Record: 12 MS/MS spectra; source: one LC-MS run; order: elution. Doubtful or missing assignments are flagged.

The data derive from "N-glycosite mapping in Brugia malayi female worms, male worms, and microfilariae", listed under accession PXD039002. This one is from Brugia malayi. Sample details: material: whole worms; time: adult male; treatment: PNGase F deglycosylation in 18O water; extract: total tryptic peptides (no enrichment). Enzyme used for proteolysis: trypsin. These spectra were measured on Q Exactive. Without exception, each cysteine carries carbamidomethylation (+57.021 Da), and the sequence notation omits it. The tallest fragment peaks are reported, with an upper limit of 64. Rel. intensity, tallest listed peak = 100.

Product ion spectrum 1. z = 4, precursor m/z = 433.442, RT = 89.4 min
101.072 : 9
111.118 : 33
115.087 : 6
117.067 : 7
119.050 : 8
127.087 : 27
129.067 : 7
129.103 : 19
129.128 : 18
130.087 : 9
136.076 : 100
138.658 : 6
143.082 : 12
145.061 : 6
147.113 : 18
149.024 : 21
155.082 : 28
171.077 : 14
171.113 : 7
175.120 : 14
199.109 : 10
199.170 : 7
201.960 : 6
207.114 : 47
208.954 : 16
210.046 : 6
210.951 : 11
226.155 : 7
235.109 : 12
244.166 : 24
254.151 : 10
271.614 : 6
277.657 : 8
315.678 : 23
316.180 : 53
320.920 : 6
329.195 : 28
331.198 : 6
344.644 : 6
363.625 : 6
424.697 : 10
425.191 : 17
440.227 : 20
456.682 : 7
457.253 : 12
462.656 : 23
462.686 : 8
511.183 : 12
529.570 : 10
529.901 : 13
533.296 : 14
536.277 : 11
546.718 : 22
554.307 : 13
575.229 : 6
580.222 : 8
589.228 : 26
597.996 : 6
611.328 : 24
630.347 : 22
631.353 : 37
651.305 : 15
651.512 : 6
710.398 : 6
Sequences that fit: none found

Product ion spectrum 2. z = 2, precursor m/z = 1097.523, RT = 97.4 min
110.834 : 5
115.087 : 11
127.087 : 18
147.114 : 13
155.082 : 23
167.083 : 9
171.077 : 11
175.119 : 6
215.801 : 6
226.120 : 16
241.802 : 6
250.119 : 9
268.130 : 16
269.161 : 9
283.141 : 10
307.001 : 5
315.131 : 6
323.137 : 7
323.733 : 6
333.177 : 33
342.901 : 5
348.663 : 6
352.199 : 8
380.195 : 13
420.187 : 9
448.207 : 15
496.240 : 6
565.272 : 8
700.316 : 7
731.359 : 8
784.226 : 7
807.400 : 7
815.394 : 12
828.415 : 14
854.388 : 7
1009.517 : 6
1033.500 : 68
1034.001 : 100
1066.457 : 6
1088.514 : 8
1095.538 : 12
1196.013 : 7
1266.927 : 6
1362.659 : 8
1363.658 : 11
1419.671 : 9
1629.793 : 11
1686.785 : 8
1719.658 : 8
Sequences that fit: unknown

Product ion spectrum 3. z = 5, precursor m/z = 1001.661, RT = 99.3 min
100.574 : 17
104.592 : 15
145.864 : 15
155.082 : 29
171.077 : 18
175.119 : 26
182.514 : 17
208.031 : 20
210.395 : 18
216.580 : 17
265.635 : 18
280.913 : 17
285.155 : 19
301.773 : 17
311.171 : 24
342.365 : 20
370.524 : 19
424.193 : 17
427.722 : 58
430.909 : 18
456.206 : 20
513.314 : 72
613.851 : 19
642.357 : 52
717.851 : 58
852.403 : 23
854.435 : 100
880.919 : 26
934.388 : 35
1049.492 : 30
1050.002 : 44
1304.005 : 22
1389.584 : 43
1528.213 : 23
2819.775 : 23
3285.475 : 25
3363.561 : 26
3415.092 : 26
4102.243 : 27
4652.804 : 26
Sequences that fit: no reliable match

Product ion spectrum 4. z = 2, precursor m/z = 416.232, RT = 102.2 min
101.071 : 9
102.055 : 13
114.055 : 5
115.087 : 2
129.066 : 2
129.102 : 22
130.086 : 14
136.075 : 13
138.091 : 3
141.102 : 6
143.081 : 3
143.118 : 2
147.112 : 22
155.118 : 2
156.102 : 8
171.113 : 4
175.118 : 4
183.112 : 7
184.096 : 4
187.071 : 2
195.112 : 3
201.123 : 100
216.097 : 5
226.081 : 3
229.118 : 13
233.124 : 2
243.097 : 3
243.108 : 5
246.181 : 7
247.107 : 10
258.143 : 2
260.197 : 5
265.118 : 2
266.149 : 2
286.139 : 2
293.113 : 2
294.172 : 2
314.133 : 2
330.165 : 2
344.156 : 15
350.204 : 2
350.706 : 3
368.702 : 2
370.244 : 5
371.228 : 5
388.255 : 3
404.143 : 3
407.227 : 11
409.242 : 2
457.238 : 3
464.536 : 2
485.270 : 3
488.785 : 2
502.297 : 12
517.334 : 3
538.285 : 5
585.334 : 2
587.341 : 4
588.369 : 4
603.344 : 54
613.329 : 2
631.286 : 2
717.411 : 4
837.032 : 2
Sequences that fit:
1. DLTNQIK - 0.90
Calculated mass: 830.4498 Da
Protein's organism: Brugia malayi
Peak identities: a2 (201.123), y5 (603.344), y1 (147.112), y1-H2O (129.102), int TNQ (344.156), y1-NH3 (130.086), b2 (229.118), y4 (502.297), p-H2O(2+) (407.227), imm Q (101.071), int NQ (243.108), y2 (260.197), y3-H2O (370.244), int TN (216.097), y3-NH3 (371.228), int LTNQ (457.238), y4-NH3 (485.270), y3 (388.255), b3 (330.165), y6-NH3(2+) (350.204), y5-H2O (585.334)

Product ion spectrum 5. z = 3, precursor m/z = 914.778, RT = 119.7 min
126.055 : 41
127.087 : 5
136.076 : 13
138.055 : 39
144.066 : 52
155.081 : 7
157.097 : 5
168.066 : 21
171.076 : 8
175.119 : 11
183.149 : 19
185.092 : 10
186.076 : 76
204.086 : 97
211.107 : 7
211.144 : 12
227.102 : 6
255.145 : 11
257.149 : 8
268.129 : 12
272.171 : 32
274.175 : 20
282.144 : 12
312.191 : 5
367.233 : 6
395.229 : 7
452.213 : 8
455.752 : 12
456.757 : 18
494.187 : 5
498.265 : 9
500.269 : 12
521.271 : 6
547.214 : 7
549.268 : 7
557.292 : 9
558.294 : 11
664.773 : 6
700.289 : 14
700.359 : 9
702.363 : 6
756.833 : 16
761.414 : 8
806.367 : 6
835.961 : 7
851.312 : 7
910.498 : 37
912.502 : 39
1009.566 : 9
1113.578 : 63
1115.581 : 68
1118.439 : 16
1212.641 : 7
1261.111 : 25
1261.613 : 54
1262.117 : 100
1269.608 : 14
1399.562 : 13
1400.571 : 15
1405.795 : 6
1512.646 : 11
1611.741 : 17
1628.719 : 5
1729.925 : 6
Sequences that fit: unknown

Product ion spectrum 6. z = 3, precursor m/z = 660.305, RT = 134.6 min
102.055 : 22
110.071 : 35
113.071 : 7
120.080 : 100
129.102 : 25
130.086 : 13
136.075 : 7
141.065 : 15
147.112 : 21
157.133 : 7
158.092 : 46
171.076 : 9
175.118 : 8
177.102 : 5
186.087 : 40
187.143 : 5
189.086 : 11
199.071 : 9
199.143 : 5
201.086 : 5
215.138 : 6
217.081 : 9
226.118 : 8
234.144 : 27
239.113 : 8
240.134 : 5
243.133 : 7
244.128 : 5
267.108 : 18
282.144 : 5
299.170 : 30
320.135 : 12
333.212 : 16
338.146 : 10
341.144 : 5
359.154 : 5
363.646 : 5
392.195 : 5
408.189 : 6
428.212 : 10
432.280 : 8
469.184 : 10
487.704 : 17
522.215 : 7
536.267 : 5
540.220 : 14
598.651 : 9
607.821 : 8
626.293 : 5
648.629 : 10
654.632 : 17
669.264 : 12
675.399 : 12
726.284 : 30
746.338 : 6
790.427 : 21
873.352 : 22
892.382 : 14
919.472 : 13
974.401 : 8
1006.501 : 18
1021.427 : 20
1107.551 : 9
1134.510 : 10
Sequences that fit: none found

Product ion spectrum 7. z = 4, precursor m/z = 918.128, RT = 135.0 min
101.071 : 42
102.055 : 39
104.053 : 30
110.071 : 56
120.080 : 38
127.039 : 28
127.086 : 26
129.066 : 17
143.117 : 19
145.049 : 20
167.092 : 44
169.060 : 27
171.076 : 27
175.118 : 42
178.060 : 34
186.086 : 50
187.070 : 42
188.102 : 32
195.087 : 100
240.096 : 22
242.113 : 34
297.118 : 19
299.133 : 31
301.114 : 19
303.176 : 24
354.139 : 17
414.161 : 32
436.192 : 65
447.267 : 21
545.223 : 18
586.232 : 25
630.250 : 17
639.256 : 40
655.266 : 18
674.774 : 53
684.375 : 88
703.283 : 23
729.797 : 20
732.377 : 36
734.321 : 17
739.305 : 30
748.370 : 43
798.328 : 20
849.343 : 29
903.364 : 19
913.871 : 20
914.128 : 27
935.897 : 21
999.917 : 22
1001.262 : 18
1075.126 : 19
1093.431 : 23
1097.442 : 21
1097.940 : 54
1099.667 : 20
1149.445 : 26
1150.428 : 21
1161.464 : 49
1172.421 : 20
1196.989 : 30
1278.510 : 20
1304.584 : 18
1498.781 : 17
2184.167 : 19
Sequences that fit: not identified

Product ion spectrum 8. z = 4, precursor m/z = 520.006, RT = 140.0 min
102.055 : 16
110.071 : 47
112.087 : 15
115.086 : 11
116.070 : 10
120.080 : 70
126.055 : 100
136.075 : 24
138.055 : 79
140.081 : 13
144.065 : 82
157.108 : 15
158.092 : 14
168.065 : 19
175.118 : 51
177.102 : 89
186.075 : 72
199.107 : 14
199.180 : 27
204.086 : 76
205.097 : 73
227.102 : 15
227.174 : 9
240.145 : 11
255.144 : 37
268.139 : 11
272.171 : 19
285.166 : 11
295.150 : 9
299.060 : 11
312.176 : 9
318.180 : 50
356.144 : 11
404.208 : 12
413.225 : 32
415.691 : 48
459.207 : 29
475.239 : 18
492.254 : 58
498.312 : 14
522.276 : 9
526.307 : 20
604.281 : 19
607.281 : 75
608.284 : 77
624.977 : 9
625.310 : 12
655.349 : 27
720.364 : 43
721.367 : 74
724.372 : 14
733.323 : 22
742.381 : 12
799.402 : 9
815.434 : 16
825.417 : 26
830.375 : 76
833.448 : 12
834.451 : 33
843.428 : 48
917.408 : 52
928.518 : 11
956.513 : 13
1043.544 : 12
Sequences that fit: no peptide assigned
Several fragments fit a peptide of similar m/z: GFLIDGYPR, charge 2, m/z 519.27; its peaks: y1 (175.118), b2 (205.097), y2 (272.171), b3 (318.180), y4 (492.254), y5 (607.281), y6 (720.364), y7 (833.448)

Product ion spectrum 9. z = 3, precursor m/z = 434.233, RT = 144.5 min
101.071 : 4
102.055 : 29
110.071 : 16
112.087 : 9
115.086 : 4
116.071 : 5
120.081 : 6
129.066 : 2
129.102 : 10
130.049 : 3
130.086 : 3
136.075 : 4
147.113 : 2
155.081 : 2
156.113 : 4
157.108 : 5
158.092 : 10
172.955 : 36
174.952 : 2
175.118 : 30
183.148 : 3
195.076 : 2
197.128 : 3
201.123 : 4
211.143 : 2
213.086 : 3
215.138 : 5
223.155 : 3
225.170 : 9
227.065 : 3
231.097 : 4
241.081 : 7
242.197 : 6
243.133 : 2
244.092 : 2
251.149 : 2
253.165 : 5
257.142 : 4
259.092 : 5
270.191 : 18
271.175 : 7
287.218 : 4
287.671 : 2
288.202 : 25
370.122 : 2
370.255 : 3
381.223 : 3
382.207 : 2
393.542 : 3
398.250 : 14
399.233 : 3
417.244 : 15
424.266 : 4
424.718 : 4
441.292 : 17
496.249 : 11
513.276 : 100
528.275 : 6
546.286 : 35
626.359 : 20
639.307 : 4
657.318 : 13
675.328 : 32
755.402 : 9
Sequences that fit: no peptide assigned

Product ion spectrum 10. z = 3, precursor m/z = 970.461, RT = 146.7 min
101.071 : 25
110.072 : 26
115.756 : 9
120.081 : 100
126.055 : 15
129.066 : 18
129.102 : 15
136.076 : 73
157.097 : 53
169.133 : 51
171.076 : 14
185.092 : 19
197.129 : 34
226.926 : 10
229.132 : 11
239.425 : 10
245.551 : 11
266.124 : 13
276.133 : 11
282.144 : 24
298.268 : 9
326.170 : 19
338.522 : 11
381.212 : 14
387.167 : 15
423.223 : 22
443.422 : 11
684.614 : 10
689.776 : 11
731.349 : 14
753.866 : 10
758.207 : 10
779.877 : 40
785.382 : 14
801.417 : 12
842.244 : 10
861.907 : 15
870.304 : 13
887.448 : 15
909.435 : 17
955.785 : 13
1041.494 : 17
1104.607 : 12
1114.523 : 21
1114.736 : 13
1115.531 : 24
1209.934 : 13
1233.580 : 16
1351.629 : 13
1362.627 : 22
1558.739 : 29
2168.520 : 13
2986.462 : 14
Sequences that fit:
1. SPPVEQFQQFYPVESNYEQSHQLK - 0.90
Calculated mass: 2908.3668 Da
Protein's organism: Brugia malayi
Peak identities: imm F (120.081), imm Y (136.076), a2 (157.097), int PV-CO (169.133), y13(2+) (779.877), int PV (197.129), y13 (1558.739), imm H (110.072), imm Q (101.071), b3 (282.144), y11 (1362.627), int PPVE (423.223), int PVE (326.170), b2 (185.092), b9 (1041.494), y10 (1233.580), y1-H2O (129.102), b7 (785.382), y12(2+) (731.349), b4 (381.212), b11 (1351.629), int HQ (266.124), int QF (276.133)

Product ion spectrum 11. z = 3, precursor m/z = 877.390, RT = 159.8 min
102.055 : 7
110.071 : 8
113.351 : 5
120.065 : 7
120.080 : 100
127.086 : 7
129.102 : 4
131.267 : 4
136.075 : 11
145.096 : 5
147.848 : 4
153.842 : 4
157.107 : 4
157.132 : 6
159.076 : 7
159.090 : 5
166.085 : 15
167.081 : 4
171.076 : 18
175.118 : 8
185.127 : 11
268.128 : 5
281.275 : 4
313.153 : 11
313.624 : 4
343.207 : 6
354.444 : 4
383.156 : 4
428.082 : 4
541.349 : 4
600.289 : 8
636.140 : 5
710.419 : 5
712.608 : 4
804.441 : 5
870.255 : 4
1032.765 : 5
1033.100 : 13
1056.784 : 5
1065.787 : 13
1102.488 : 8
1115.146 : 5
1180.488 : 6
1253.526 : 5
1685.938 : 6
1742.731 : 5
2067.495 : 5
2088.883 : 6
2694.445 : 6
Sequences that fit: unassigned

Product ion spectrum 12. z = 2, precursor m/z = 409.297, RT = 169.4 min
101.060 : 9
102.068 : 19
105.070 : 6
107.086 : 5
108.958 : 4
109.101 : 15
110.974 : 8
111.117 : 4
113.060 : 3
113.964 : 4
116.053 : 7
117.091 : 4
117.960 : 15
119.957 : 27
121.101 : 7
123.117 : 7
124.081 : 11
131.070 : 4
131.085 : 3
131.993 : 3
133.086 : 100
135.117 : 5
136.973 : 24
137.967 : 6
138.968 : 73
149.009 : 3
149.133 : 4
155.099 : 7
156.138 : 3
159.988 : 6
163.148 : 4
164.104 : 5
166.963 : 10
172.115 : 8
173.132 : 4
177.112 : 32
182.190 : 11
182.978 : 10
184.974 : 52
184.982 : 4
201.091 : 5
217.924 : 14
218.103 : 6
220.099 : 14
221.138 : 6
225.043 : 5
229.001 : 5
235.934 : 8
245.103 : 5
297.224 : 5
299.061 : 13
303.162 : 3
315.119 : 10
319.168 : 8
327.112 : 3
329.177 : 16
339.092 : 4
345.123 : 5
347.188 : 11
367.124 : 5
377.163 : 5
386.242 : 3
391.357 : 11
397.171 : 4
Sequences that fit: no peptide assigned